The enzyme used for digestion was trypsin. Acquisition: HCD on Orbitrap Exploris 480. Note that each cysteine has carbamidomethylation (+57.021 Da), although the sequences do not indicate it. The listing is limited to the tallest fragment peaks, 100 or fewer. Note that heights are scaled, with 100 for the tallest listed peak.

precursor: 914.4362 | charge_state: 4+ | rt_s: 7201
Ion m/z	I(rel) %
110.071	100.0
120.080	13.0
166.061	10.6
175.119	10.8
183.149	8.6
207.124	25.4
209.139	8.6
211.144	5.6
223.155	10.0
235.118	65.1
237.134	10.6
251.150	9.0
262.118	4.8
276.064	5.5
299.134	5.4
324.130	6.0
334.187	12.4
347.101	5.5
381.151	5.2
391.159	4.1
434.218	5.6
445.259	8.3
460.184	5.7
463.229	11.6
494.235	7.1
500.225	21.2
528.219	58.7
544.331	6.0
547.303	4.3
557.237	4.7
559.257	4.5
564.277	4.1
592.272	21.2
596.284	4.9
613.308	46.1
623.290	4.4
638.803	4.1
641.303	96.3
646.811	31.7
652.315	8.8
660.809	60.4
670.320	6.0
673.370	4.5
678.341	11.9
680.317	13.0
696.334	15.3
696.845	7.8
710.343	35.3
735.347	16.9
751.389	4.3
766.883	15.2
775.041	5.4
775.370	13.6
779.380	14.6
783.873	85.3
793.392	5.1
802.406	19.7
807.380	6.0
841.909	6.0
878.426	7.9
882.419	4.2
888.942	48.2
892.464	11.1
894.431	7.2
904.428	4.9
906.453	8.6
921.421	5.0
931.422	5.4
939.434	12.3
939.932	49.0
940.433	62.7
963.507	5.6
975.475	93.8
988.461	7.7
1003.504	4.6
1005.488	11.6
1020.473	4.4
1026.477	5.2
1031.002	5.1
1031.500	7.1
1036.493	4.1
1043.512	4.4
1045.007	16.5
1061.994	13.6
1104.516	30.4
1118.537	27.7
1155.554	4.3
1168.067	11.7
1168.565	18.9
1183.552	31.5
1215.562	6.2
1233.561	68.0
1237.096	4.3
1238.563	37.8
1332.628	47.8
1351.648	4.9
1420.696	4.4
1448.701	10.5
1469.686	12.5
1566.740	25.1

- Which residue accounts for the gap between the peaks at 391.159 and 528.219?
  The match is histidine (H): gap 137.060, residue mass 137.059.

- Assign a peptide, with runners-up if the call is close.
  1) FGGEHIPNSPFHVLACDPLPHVEEPAEMLQMR - very strong, 99%

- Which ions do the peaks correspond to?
  imm. H: 110.071
imm. F: 120.080
y1: 175.119
int(IP-CO): 183.149
int(PH-CO): 207.124
int(HV-CO): 209.139
int(IP): 211.144
int(HI-CO): 223.155
int(PH): 235.118
int(HV): 237.134
int(HI): 251.150
b3: 262.118
int(CD): 276.064
int(PNS): 299.134
int(GEH): 324.130
int(PHV): 334.187
int(ACD): 347.101
int(GGEH): 381.151
b4: 391.159
y3: 434.218
int(PLPH): 445.259
int(LACD): 460.184
int(PHVE): 463.229
a5: 500.225
b5: 528.219
y4: 547.303
int(PHVEE): 592.272
a6: 613.308
b6-H2O: 623.290
b6: 641.303
b12^2: 660.809
int(PAEMLQ): 670.320
int(PLPHVE): 673.370
y5: 678.341
int(PNSPFH): 680.317
b13^2: 710.343
y12^2: 735.347
b14^2: 766.883
b21^3: 775.041
b21^3+i: 775.370
y13^2: 783.873
b15-H2O^2: 793.392
b15^2: 802.406
y6: 807.380
y7: 878.426
b16^2: 882.419
y15^2: 888.942
b9-H2O: 921.421
b17-NH3^2: 931.422
b9: 939.434
b17^2: 939.932
b17^2+i: 940.433
y8: 975.475
b18^2: 988.461
y26^3: 1005.488
y17^2: 1026.477
b10: 1036.493
b19^2: 1045.007
y18^2: 1061.994
y9: 1104.516
y19^2: 1118.537
a11: 1155.554
y20^2: 1168.067
y20^2+i: 1168.565
b11: 1183.552
y10: 1233.561
y11: 1332.628
y12: 1469.686
y13: 1566.740